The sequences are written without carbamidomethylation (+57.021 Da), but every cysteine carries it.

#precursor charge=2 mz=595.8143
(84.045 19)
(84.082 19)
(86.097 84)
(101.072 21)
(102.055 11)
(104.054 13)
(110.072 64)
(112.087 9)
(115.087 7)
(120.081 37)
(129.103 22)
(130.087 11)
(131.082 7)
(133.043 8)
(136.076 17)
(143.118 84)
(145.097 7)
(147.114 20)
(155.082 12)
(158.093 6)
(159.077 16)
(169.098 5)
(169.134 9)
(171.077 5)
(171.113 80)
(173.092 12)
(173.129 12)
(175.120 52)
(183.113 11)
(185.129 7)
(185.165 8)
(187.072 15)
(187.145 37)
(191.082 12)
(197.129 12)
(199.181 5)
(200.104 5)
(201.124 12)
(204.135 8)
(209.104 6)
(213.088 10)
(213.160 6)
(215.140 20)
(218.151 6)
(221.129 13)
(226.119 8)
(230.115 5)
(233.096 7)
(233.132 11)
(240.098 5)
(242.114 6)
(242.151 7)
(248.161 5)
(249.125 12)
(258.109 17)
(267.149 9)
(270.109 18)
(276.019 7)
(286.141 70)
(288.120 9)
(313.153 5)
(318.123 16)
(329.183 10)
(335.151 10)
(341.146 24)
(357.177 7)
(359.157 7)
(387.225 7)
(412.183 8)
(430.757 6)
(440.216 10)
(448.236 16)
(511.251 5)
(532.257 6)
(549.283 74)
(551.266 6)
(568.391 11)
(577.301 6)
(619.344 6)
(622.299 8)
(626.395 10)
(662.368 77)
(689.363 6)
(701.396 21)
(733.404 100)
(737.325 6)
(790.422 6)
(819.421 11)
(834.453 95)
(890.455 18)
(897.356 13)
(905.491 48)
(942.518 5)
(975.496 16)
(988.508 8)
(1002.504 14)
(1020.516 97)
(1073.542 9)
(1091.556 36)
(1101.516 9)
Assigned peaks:
y6: 733.404
y9: 1020.516
y7: 834.453
L/I immonium: 86.097
a2: 143.118
b2: 171.113
y5: 662.368
y4: 549.283
b3: 286.141
y1: 175.120
y8: 905.491
internal IT-CO: 187.145
y10: 1091.556
internal IT: 215.140
internal DAT-H2O: 270.109
internal ADA: 258.109
y2-NH3: 318.123
y3: 448.236
internal AD-CO: 159.077
internal AD: 187.072
y9-H2O: 1002.504
internal AT: 173.092
internal IT-H2O: 197.129
internal AT-H2O: 155.082
b5-H2O: 440.216
y2: 335.151
a4: 329.183
internal DAT: 288.120
R-NH3 immonium: 112.087
y10-H2O: 1073.542
C(cam) immonium: 133.043
internal ADAT: 359.157
internal TAIT: 387.225
b4: 357.177
internal AI: 185.129
internal AT-CO: 145.097
y1-NH3: 158.093
y4-NH3: 532.257
b6-H2O: 511.251
Candidates, best first:
  VADATAITLCR (confidence 99%)
Modifications: only the fixed ones
Molecular formula: C49H87N15O17S
Error: +1.3 ppm
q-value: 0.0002
Neutral mass: 1189.614 Da

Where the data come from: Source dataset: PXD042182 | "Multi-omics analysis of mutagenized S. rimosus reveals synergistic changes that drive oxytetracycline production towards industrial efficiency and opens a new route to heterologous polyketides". The sample was taken from Streptomyces rimosus subsp. rimosus. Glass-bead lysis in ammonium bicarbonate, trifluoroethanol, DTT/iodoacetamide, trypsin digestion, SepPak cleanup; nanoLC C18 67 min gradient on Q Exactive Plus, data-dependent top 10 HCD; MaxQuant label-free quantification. Sample conditions: material: cells. Enzymatic digestion was performed using trypsin. Fragments with a clear isotope pattern were recalculated as singly charged ions.